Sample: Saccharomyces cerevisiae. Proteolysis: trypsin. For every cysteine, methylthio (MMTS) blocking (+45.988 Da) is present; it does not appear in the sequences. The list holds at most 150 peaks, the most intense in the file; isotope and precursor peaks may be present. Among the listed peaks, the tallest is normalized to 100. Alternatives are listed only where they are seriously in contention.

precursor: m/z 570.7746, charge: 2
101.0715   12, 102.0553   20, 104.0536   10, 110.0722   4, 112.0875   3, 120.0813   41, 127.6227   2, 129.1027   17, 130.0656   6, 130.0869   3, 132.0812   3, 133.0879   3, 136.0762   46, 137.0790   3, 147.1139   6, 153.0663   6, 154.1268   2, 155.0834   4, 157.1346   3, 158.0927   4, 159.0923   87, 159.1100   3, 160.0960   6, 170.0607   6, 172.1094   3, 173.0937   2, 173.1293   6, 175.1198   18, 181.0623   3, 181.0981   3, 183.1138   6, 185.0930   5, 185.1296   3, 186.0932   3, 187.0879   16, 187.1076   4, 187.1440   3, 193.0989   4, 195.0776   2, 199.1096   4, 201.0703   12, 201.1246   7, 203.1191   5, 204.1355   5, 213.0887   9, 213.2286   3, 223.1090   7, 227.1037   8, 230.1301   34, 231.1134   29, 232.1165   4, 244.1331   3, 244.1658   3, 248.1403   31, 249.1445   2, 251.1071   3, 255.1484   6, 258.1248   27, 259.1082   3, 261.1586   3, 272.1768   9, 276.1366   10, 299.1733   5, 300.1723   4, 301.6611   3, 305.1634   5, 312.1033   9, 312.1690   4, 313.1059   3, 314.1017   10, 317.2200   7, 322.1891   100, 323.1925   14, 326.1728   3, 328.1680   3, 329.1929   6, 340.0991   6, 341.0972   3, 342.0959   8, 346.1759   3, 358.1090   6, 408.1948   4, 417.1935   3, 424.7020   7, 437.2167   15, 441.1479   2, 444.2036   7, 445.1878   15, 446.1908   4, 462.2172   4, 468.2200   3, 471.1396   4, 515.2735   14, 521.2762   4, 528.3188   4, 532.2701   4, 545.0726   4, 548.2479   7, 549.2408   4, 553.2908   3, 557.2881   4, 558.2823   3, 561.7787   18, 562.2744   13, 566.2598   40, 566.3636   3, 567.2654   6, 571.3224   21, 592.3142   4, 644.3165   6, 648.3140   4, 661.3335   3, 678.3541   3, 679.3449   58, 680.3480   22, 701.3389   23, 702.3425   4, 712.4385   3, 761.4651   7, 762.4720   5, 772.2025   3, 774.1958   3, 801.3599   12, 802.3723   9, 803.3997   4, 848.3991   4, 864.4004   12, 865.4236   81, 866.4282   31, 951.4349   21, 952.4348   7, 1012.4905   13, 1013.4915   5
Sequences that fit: {"QFWLEDFR": "99%"}
Monoisotopic mass: 1139.5400 Da
Precursor error: -4.7 ppm
Share of listed intensity explained: 55%
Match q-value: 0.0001
Organism: Saccharomyces cerevisiae
Precursor neutral mass: 1139.535 Da
Stretches of unproven order: none
Assigned peaks:
y(2) 322.19
immonium W 159.09
y(6) 865.42
y(5) 679.34
immonium F 120.08
y(4) 566.26
y(6) M+1 866.43
a(2) 248.14
b(2)-H2O 258.12
y(5) M+1 680.35
immonium E 102.06
parent-H2O++ 561.78
y(1) 175.12
b(3)-NH3 445.19
y(3) 437.22
y(2) M+1 323.19
y(7) 1012.49
b(6)-H2O 801.36
a(1) 101.07
b(2) 276.14
int(WL-CO) 272.18
b(3)-H2O 444.20
y(4)-H2O 548.25
y(6)-NH3++ 424.70
y(4) M+1 567.27
immonium W M+1 160.10
y(7) M+1 1013.49
y(2)-NH3 305.16
b(3) 462.22
y(1)-NH3 158.09
b(3)-NH3 M+1 446.19
y(6)-NH3 848.40
b(4)-H2O 557.29
int(WL) 300.17
y(5)-H2O 661.33
immonium R-NH3 112.09
b(2)-NH3 259.11
a(2) M+1 249.14